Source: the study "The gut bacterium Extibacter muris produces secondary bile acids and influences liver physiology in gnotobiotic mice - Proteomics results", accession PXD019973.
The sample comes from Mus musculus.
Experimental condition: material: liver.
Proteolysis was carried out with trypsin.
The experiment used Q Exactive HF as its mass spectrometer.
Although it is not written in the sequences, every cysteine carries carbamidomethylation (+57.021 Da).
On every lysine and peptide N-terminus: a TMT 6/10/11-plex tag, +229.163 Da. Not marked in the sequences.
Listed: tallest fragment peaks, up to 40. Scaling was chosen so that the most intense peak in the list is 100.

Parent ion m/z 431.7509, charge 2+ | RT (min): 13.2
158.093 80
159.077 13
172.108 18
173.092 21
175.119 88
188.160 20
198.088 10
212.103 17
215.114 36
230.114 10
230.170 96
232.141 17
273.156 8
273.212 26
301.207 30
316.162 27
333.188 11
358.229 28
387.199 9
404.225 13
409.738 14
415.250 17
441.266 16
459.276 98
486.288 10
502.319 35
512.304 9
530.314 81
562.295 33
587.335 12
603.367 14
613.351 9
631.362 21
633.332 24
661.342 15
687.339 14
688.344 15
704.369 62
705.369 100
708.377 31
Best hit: AGTATGR (high, 99%)
Calculated mass: 861.4871 Da
Precursor error: +0.1 ppm
Matched intensity: 69%
Bond coverage: 6 of 6
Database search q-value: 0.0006
From protein: ATP synthase F(1) complex catalytic subunit beta, mitochondrial (Atp5f1b, P56480)
Position in protein: 56-62
Protein's organism: Mus musculus
Interpreted peaks:
- 175.12: y1
- 232.14: y2
- 333.19: y3
- 404.23: y4
- 562.30: y6
- 301.21: b1
- 358.23: b2
- 459.28: b3
- 530.31: b4
- 631.36: b5
- 158.09: y1-NH3
- 215.11: y2-NH3
- 316.16: y3-NH3
- 387.20: y4-NH3
- 441.27: b3-H2O
- 512.30: b4-H2O
- 613.35: b5-H2O
- 273.21: a1
- 502.32: a4
- 603.37: a5
- 159.08: internal-GT
- 173.09: internal-TA
- 212.10: internal-GTA-H2O
- 230.11: internal-GTA
- 230.17: cleaved tag